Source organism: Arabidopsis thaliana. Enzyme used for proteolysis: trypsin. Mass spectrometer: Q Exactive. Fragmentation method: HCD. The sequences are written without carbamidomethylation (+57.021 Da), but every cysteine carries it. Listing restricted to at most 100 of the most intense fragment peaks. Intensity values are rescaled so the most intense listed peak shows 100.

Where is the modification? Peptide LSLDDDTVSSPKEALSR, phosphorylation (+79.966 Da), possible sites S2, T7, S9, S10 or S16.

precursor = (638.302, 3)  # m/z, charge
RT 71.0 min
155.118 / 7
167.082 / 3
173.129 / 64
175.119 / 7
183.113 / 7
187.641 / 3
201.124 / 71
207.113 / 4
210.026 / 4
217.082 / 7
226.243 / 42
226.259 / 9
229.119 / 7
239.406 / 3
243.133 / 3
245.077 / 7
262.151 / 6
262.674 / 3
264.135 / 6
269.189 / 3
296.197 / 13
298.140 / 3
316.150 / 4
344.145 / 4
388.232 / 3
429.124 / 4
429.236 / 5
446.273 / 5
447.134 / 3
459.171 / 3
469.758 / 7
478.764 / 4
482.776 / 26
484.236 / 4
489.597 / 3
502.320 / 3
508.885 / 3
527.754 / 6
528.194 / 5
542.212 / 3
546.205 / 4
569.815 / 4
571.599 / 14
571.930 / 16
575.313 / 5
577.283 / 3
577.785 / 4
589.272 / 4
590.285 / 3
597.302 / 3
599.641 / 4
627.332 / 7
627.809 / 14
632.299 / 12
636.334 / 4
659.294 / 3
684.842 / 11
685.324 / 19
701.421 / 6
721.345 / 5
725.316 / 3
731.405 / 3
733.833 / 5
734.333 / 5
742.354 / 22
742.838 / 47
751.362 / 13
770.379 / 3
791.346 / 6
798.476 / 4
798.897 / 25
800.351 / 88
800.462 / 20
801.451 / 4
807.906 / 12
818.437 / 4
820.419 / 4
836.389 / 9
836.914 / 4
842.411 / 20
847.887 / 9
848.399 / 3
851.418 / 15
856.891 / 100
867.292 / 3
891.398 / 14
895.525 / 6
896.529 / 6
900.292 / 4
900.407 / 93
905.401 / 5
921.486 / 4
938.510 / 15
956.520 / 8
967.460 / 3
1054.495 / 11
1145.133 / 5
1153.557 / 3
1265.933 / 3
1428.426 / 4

Position of the modification: S10. Written out: LSLDDDTVSS[Phospho]PKEALSR. y8^2+ at 484.236 and y8 at 967.460 can be explained by S10 but not by S9. Take y8^2+ at 484.236, y9^2+ at 527.754 and y9 at 1054.495: this evidence fits S10 and not T7. Putting the modification on S10 matches y2 at 262.151, y5 at 575.313 and y7 at 800.462; putting it on S16 does not.

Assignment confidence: 98%
Fragment matches: a2 at 173.129; y1 at 175.119; b2-H2O at 183.113; b2 at 201.124; int DT at 217.082; int LD at 229.119; y2 at 262.151; b3-H2O at 296.197; int SLD-H2O at 298.140; int SLD at 316.150; int LDD at 344.145; b4 at 429.236; y4 at 446.273; int DDDT at 447.134; int LDDD at 459.171; y9-H3PO4^2+ at 478.764; y8^2+ at 484.236; y9^2+ at 527.754; y15^3+ at 571.599; y15^3+ M+1 at 571.930; y5 at 575.313; y10^2+ at 577.283; y10^2+ M+1 at 577.785; y11^2+ at 627.809; precursor-H2O^3+ at 632.299; y12-H3PO4^2+ at 636.334; b6 at 659.294; y12^2+ at 685.324; b13-H2O^2+ at 725.316; y13-H2O^2+ at 733.833; y13-H2O^2+ M+1 at 734.333; y13^2+ at 742.838; y14-H3PO4^2+ at 751.362; y14-H2O^2+ at 791.346; y14^2+ at 800.351; y7 at 800.462; y15-H3PO4^2+ at 807.906; y15-H2O^2+ at 847.887; y16-H3PO4^2+ at 851.418; y15^2+ at 856.891; y16-H2O^2+ at 891.398; y16^2+ at 900.407; y9-H3PO4 at 956.520; y8 at 967.460; y9 at 1054.495; y10 at 1153.557